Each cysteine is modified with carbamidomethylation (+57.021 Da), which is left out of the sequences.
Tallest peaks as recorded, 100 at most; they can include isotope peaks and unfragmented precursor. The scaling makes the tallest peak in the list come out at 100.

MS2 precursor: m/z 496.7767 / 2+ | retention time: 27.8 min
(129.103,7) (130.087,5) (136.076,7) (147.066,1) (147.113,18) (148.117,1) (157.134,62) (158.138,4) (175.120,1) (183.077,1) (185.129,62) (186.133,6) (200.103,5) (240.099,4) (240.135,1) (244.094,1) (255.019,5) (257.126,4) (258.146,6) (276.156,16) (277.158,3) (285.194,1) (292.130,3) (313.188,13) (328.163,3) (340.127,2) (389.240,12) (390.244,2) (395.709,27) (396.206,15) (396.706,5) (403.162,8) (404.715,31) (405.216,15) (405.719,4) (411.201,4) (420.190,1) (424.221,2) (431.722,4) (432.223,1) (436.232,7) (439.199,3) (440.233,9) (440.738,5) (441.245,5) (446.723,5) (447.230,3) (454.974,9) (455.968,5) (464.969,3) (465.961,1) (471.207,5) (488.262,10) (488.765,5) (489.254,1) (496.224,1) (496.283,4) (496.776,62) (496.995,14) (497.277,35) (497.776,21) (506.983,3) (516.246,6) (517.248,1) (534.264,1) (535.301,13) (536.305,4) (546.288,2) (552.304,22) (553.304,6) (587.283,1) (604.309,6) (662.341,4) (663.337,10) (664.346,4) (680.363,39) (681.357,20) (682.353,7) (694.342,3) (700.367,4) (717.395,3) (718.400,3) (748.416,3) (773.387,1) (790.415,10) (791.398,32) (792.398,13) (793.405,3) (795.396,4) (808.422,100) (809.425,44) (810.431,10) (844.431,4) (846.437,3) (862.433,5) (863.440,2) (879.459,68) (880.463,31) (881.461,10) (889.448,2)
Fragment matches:
- y1-H2O, 129.103
- y1-NH3, 130.087
- imm(Y), 136.076
- y1, 147.113
- y1 iso1, 148.117
- a2, 157.134
- a2 iso1, 158.138
- b2, 185.129
- b2 iso1, 186.133
- int. AQ, 200.103
- int. QQ, 257.126
- y2-H2O, 258.146
- y2, 276.156
- y2 iso1, 277.158
- a3, 285.194
- int. QY, 292.130
- b3, 313.188
- int. AQQ, 328.163
- y3, 389.240
- y3 iso1, 390.244
- y6-H2O 2+, 395.709
- y6 2+, 404.715
- int. QYL, 405.216
- int. QQY, 420.190
- b4-NH3, 424.221
- y7-NH3 2+, 431.722
- y7-NH3 2+ iso1, 432.223
- y7 2+, 440.233
- y7 2+ iso1, 440.738
- p-NH3 2+, 488.262
- p-NH3 2+ iso1, 488.765
- p 2+, 496.776
- p 2+ iso1, 497.277
- p 2+ iso2, 497.776
- y4, 552.304
- y4 iso1, 553.304
- b5-NH3, 587.283
- b5, 604.309
- y5-NH3, 663.337
- y5-NH3 iso1, 664.346
- y5, 680.363
- b6-NH3, 700.367
- b6, 717.395
- b6 iso1, 718.400
- y6-H2O, 790.415
- y6-NH3, 791.398
- y6-NH3 iso1, 792.398
- y6-NH3 iso2, 793.405
- y6, 808.422
- y6 iso1, 809.425
- y6 iso2, 810.431
- b7, 846.437
- y7-NH3, 862.433
- y7-NH3 iso1, 863.440
- y7, 879.459
- y7 iso1, 880.463
- y7 iso2, 881.461
Peptide matches:
- LAQQYLEK, probability 99%
Calculated monoisotopic mass: 991.5338 Da
Protein: Stromelysin-2 (MMP10, P09238)
Location: 33-40
Measured neutral mass: 991.539 Da
Residues the ladder does not order: none

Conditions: Source organism: Homo sapiens. Fragmented using HCD.